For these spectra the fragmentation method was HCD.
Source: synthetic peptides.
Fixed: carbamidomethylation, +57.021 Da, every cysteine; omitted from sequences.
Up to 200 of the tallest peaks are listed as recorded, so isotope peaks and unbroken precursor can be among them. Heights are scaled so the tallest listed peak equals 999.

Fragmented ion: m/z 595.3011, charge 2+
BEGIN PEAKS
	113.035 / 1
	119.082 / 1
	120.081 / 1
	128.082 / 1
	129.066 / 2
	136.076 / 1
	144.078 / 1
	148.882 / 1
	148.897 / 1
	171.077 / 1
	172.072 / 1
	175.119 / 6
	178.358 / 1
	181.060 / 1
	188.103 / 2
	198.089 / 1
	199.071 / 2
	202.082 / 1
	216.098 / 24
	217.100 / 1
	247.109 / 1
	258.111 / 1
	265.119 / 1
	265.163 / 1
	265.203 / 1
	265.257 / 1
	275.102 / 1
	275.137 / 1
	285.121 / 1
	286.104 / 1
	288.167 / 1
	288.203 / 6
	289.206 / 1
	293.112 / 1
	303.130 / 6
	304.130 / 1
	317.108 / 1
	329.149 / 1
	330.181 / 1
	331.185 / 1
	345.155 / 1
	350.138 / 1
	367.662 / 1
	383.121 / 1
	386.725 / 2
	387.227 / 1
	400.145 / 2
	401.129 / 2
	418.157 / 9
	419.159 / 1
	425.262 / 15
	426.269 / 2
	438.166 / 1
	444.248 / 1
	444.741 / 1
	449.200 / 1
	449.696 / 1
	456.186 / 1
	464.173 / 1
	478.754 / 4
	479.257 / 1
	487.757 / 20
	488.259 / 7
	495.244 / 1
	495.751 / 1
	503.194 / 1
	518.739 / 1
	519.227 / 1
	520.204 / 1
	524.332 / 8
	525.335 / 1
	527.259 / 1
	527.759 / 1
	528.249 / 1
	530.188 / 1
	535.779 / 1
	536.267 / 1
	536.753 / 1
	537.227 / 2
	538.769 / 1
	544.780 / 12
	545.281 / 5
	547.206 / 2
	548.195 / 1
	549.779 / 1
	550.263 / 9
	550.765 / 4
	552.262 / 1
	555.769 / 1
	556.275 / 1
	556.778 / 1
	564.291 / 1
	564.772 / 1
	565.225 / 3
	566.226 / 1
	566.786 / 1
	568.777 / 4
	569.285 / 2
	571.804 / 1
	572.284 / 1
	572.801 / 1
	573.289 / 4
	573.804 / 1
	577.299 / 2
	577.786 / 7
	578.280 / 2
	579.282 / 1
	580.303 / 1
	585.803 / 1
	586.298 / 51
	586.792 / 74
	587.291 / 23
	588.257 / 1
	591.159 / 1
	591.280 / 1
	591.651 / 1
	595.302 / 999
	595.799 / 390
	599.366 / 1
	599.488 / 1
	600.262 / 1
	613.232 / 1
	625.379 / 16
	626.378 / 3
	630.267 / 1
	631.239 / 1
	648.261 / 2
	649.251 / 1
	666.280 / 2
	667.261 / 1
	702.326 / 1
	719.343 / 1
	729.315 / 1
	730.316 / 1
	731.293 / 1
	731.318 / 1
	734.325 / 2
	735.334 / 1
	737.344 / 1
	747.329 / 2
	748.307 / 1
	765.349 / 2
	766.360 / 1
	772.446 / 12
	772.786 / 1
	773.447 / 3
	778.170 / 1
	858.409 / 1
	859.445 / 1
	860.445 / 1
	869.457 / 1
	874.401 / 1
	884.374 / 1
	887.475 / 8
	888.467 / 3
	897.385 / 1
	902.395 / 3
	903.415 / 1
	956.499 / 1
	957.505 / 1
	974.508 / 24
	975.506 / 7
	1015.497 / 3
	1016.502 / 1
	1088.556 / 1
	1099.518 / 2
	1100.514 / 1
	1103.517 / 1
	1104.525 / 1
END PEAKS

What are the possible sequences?
TNSDFTVHLR
Estimated confidence: 0.99

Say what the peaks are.
immonium F: 120.08
y1+: 175.12
a2+: 188.10
b2-H2O+: 198.09
b2-NH3+: 199.07
internal NS: 202.08
b2+: 216.10
b2+ 13C: 217.10
a3+: 275.14
b3-H2O+: 285.12
b3-NH3+: 286.10
y2+: 288.20
y2+ 13C: 289.21
b3+: 303.13
b3+ 13C: 304.13
internal NSD: 317.11
y6++: 386.73
y6++ 13C: 387.23
b4-H2O+: 400.15
b4-NH3+: 401.13
b4+: 418.16
b4+ 13C: 419.16
y3+: 425.26
y3+ 13C: 426.27
y8-H2O++: 478.75
y8-H2O++ 13C: 479.26
y8++: 487.76
y8++ 13C: 488.26
y4+: 524.33
y4+ 13C: 525.34
y9-H2O++: 535.78
y9-NH3++: 536.27
a5+: 537.23
y9++: 544.78
y9++ 13C: 545.28
b5-NH3+: 548.20
b5+: 565.23
b5+ 13C: 566.23
precursor-H2O++: 586.30
precursor-NH3++: 586.79
precursor-NH3++ 13C: 587.29
precursor++: 595.30
precursor++ 13C: 595.80
y5+: 625.38
y5+ 13C: 626.38
b6-H2O+: 648.26
b6-NH3+: 649.25
b6+: 666.28
a7+: 737.34
b7-H2O+: 747.33
b7+: 765.35
y6+: 772.45
y6+ 13C: 773.45
y7-H2O+: 869.46
a8+: 874.40
y7+: 887.48
b8+: 902.40
y8-H2O+: 956.50
y8-H2O+ 13C: 957.51
y8+: 974.51
y8+ 13C: 975.51
y9+: 1088.56

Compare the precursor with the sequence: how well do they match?
Calc. m/z 595.3016, error -0.9 ppm.

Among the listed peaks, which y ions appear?
y1, y2, y3, y4, y5, y6, y7, y8 and y9.

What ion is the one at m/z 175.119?
The peak at m/z 175.119 is assigned to y1+, which represents the last residue (R), charge 1+.